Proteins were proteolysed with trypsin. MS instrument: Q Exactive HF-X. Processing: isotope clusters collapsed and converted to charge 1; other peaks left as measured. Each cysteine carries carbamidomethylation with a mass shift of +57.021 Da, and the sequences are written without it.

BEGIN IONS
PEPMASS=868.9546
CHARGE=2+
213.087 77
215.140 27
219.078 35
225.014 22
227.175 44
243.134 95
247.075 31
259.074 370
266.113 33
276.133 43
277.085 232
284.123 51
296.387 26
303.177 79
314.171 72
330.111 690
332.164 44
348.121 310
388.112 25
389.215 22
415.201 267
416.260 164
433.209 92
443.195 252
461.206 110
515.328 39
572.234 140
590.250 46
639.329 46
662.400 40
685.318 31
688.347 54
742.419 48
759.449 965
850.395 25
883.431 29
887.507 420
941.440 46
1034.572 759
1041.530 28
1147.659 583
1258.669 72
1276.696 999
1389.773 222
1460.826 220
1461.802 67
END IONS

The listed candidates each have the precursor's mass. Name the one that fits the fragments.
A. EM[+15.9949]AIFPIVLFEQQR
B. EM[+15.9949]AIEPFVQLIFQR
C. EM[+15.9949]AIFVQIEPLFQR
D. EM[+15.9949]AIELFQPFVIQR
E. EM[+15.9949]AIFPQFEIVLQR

(D)

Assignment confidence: 0.99
Marked peaks: y2 = 303.18, y3 = 416.26, y4 = 515.33, y5 = 662.40, y6 = 759.45, y7 = 887.51, y8 = 1034.57, y9 = 1147.66, y10 = 1276.70, y11 = 1389.77, y12 = 1460.83, b2 = 277.09, b3 = 348.12, b4 = 461.21, b5 = 590.25, b7 = 850.40, y6-NH3 = 742.42, b2-CH4SO = 213.09, b2-H2O = 259.07, b3-CH4SO = 284.12, b3-H2O = 330.11, b4-H2O = 443.20, b5-H2O = 572.23, b6-CH4SO = 639.33, b6-H2O = 685.32, a4 = 433.21, IE-CO internal = 215.14, M[+15.9949]A internal = 219.08, IE internal = 243.13, FQ internal = 276.13, AIE internal = 314.17, M[+15.9949]AI internal = 332.16, LFQ internal = 389.22